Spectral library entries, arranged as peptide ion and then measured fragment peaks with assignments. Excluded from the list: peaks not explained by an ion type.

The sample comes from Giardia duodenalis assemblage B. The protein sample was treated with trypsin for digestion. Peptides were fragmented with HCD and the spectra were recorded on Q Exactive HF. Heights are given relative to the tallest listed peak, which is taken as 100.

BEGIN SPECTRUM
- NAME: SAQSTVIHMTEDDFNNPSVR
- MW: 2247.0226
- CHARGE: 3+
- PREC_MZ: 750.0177
159.077 [77] b2
175.119 [67] y1
229.640 [9] y4^2
270.145 [23] internal-STV-H2O
274.186 [8] y2
287.135 [22] b3
288.153 [8] internal-STV
361.224 [8] y3
458.272 [100] y4
572.316 [38] y5
669.335 [21] y6-NH3
686.360 [61] y6
781.339 [23] y13^2
833.425 [31] y7
887.407 [8] y15^2
937.938 [11] y16^2
948.451 [21] y8
981.450 [23] y17^2
1028.447 [8] b19-H2O^2
1036.478 [8] y18-H2O^2
1036.958 [10] y18-NH3^2
1037.478 [12] b19^2
1063.480 [31] y9
1192.510 [16] y10
1293.573 [54] y11
1424.610 [45] y12
1561.666 [24] y13
END SPECTRUM
Probability correct: 99%

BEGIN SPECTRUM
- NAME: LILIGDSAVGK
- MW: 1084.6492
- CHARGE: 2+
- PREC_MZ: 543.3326
84.082 [6] Imm-K-NH3
86.097 [94] Imm-L/I
129.102 [18] y1-H2O
130.087 [3] y1-NH3
147.113 [6] y1
186.125 [1] y2-H2O
199.181 [100] a2
204.134 [10] y2
227.175 [60] b2
258.144 [2] internal-SAV
303.203 [9] y3
331.125 [4] internal-GDSA
340.260 [13] b3
374.240 [4] y4
461.267 [8] y5
576.298 [2] y6
633.322 [34] y7
746.403 [22] y8
859.488 [34] y9
END SPECTRUM
Probability correct: 99%